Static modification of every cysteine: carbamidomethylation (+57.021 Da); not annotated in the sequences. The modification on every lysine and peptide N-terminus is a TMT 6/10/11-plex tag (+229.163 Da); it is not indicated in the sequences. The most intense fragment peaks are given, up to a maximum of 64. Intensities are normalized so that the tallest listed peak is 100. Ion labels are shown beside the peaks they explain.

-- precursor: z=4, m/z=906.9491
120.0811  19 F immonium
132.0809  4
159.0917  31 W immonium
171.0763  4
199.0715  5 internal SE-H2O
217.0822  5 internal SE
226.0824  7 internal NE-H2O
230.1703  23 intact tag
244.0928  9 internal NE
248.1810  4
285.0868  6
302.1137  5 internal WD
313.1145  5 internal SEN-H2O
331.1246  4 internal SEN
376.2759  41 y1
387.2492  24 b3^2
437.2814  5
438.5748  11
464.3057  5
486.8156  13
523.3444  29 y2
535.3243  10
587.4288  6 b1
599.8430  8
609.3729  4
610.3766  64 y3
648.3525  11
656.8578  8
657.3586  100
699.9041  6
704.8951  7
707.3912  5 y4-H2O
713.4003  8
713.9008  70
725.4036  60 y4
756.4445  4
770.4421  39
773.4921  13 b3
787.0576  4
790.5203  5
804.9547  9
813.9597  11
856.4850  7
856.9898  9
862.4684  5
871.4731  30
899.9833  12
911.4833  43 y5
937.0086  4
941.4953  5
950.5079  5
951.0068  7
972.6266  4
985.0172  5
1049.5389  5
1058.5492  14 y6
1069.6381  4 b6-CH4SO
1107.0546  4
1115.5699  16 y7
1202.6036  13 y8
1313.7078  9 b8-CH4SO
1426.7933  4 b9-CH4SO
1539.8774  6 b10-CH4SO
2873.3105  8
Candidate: KADM(ox)VNEDLLSDGTSENESGFWDSFK
Posterior probability: 90%
Mods: oxidation on M4
Calculated monoisotopic mass: 3623.7546 Da
Error: +3.5 ppm
Backbone bonds with an ion: 10 of 25
Source protein: UDP-glucose:glycoprotein glucosyltransferase 1 (UGGT1, Q9NYU2)
Organism: Homo sapiens
Stretches of unproven order: A2-D3, M4-E18

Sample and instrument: The sample was sourced from Homo sapiens. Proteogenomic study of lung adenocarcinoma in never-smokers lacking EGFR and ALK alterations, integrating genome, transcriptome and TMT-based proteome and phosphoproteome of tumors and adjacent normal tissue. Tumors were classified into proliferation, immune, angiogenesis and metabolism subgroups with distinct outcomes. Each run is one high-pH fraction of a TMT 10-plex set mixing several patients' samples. Conditions of this sample: material: lung tissue; clinical group: never-smoker lung adenocarcinoma without EGFR or ALK alteration; extract: tryptic peptides, high-pH reversed-phase fraction, global proteome; fraction: 13. Digestion of the proteins employed trypsin. The peptide ions were fragmented by HCD; the mass spectrometer was Q Exactive.